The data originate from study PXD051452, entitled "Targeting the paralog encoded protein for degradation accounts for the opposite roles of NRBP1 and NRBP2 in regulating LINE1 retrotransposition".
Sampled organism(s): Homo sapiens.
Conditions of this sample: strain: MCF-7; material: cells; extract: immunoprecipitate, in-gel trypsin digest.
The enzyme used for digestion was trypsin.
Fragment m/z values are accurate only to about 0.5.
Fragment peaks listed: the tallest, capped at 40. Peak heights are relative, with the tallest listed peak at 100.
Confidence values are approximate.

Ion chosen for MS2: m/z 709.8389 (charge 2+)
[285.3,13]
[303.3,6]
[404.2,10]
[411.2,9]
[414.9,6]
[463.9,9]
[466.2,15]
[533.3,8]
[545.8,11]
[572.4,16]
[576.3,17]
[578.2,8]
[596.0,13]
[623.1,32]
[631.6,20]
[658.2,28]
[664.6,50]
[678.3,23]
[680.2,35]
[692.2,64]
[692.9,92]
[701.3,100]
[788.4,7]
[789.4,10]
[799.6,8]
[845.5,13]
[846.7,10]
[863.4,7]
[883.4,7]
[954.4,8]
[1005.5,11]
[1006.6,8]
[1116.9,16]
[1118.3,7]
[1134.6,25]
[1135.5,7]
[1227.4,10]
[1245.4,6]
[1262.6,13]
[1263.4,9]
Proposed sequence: KREC(cam)GNAHYQR (firm)
Modified residues: carbamidomethylation on C4; Elemental formula: C57H91N23O18S; Intensity explained: 29%; Backbone bonds with an ion: 5 of 10; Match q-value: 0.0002; Source protein: Peptidyl-prolyl cis-trans isomerase FKBP8 (FKBP8, Q14318); Taxon: Homo sapiens; Neutral mass: 1417.663 Da
Peak identities:
ion	m/z
b2+	285.3
y2+	303.3
b10++	623.1
precursor-H2O++	701.3
b7-NH3+	799.6
y7+	845.5
y8+	1005.5
y8+ isotope	1006.6
y9+	1134.6
y9+ isotope	1135.5